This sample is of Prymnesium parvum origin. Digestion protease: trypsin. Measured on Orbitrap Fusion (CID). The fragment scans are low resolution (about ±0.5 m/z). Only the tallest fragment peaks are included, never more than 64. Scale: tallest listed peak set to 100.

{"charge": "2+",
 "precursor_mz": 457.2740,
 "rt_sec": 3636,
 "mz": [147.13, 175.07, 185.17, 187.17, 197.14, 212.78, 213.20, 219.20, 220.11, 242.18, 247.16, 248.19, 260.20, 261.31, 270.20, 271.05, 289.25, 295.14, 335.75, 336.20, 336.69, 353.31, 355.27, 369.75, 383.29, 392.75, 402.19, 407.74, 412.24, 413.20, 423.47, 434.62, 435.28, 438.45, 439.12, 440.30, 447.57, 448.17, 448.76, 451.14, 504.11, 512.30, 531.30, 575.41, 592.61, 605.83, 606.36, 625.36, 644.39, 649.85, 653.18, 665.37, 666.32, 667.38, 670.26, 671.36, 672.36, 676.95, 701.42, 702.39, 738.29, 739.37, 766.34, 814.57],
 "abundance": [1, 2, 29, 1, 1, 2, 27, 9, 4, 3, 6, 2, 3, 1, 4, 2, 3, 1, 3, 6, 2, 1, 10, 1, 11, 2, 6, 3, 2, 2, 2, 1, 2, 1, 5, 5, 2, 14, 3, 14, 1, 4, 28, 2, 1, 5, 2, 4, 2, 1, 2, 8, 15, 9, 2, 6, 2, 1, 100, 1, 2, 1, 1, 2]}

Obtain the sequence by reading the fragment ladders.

A neutral mass of 912.533 Da follows from the precursor at m/z 457.2740 with charge 2+.

y ladder, read from the C-terminal end, beginning with water plus a proton (19.018):
y2 289.25: +270.23 = a gap (could be N + R, in either order)
y3 402.19: +112.94 = L/I
y4 531.30: +129.11 = E
y5 644.39: +113.09 = L/I
y6 701.42: +57.03 = G
y7 814.57: +113.15 = L/I
Delta (MH+ - last y): 98.97 = V

b series read N-terminus first; origin at a proton (1.007):
b2 213.20: +212.19 = a gap (could be D + P, or L/I + V, in either order)
b3 270.20: +57.00 = G
b4 383.29: +113.09 = L/I
b5 512.30: +129.01 = E
b6 625.36: +113.06 = L/I
Whole peptide (MH+, less water) minus the last b ion: 270.17 = a gap (could be N + R, in either order)

These singly charged ions give only part of the sequence: VLGLEL(270.23 Da). L is written for L/I.

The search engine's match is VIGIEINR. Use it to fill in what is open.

- NR: calculated 270.144, observed 270.23
The peptide's calculated mass is 912.539 Da.

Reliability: secure, 99%
Marked peaks: 289.25 is y2, 402.19 is y3, 531.30 is y4, 644.39 is y5, 701.42 is y6, 814.57 is y7, 407.74 is y7++, 213.20 is b2, 270.20 is b3, 383.29 is b4, 512.30 is b5, 625.36 is b6, 185.17 is a2, 242.18 is a3, 355.27 is a4, 448.17 is prec-H2O++, 702.39 is y6 isotope